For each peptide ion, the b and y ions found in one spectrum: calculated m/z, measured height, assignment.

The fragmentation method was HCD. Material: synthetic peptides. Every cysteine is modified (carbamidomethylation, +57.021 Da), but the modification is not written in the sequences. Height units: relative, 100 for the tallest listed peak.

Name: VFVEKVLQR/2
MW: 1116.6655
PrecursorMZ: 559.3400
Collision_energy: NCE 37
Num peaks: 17
175.119 43 y1
247.144 69 b2
303.178 8 y2
322.216 10 y5^2
346.213 6 b3
386.737 10 y6^2
416.262 25 y3
436.272 19 y7^2
475.255 2 b4
509.806 27 y8^2
515.330 44 y4
603.350 3 b5
643.425 56 y5
702.419 3 b6
772.468 100 y6
871.536 87 y7
1018.604 16 y8

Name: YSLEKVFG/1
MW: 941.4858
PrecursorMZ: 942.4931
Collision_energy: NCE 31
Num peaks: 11
223.108 10 y2
251.103 19 b2
322.176 3 y3
364.187 12 b3
450.271 18 y4
493.229 47 b4
579.314 5 y5
621.324 21 b5
692.398 17 y6
720.393 100 b6
867.461 21 b7

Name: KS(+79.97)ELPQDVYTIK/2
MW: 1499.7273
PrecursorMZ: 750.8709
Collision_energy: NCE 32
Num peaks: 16
147.113 32 y1
260.197 16 y2
296.101 6 b2
361.245 17 y3
482.261 10 y8^2
489.221 3 b8^2
524.308 21 y4
538.227 4 b4
623.376 20 y5
738.403 8 y6
878.366 7 b7
963.515 100 y8
977.434 7 b8
1076.599 14 y9
1205.641 14 y10
1372.640 5 y11

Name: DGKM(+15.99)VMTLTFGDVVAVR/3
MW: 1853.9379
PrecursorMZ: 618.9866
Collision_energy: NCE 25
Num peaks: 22
175.119 7 y1
274.187 3 y2
345.224 15 y3
390.175 8 b7^2
431.743 16 y8^2
444.293 35 y4
446.717 6 b8^2
482.267 12 y9^2
497.241 19 b9^2
543.361 18 y5
547.254 9 b5
599.286 3 b11^2
656.799 7 b12^2
658.388 31 y6
678.295 9 b6
706.333 2 b13^2
715.410 100 y7
779.343 17 b7
862.478 54 y8
892.427 21 b8
963.526 31 y9
993.474 17 b9

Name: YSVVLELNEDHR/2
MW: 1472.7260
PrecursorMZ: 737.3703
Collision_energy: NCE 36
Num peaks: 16
175.119 24 y1
251.103 28 b2
312.178 100 y2
350.171 16 b3
392.191 1 y6^2
427.205 6 y3
449.239 6 b4
513.254 4 y8^2
556.247 5 y4
670.290 21 y5
783.374 38 y6
912.417 55 y7
1025.501 73 y8
1124.569 33 y9
1223.638 6 y10
1310.670 3 y11

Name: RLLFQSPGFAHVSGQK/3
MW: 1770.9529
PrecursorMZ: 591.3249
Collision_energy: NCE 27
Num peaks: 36
147.113 18 y1
265.676 2 b4^2
328.180 23 y6^2
329.705 17 b5^2
332.193 6 y3
363.698 12 y7^2
373.221 10 b6^2
383.277 15 b3
419.225 23 y4
437.233 11 y8^2
450.259 4 b8^2
465.743 3 y9^2
514.270 100 y10^2
518.293 24 y5
523.793 5 b9^2
530.345 33 b4
557.786 18 y11^2
559.311 6 b10^2
627.841 34 b11^2
655.352 34 y6
658.404 41 b5
677.375 16 b12^2
695.349 2 y13^2
720.891 7 b13^2
726.389 27 y7
745.436 66 b6
749.402 9 b14^2
808.433 1 y15^2
813.431 22 b15^2
873.458 9 y8
899.510 21 b8
930.479 20 y9
1027.532 35 y10
1046.578 8 b9
1114.564 8 y11
1117.615 15 b10

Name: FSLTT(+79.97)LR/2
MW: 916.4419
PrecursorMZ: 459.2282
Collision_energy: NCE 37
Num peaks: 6
175.119 89 y1
235.108 54 b2
288.203 100 y2
570.265 15 y4
683.349 14 y5
770.381 20 y6

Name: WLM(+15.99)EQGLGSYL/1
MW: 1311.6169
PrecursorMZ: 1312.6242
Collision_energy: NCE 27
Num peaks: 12
295.165 12 y2
447.206 61 b3
576.249 51 b4
609.324 21 y6
704.307 74 b5
737.383 44 y7
761.329 66 b6
874.413 100 b7
931.434 55 b8
1013.461 24 y9
1018.466 43 b9
1181.530 59 b10

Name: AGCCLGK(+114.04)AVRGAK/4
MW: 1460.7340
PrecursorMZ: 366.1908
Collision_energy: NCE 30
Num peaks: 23
129.066 36 b2
147.113 19 y1
218.150 3 y2
265.674 5 y5^2
275.171 11 y3
281.843 9 y7^3
289.096 21 b3
301.193 21 y6^2
338.545 2 y9^3
391.889 4 y10^3
422.262 79 y7^2
431.272 21 y4
445.232 15 y11^3
449.127 11 b4
450.772 100 y8^2
507.314 48 y9^2
530.341 28 y5
587.330 83 y10^2
601.378 89 y6
667.345 3 y11^2
843.516 16 y7
900.537 40 y8
1013.621 2 y9

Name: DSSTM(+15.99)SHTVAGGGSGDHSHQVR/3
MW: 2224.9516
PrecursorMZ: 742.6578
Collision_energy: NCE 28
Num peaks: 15
175.119 27 y1
382.202 91 y6^2
402.246 22 y3
538.181 21 b5
539.305 29 y4
568.763 24 y11^2
597.274 68 y12^2
626.337 87 y5
632.792 100 y13^2
682.327 71 y14^2
732.851 69 y15^2
801.380 37 y16^2
844.896 77 y17^2
918.414 67 y18^2
962.388 21 b9